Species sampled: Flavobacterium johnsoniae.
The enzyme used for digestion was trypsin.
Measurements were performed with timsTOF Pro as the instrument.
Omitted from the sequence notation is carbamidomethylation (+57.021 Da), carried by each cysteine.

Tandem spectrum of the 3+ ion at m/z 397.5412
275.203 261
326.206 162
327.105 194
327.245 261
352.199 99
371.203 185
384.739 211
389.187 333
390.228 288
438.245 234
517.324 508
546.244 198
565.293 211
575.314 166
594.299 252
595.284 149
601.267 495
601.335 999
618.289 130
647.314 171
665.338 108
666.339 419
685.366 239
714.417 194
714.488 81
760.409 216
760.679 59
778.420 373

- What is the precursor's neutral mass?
  Neutral mass: 1189.602 Da; formula: (m/z − 1.00728) × 3.

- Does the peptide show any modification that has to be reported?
  Modified: yes (oxidation on M8).

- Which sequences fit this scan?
  - DLSPLAGM[Oxidation]DKK (99%)

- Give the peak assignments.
  m/z 275.203: y2
m/z 389.187: internal LAGM[Oxidation]
m/z 390.228: y3
m/z 438.245: y8^2
m/z 594.299: y5
m/z 601.335: y6-64
m/z 647.314: y6-18
m/z 665.338: y6
m/z 760.409: y7-18
m/z 778.420: y7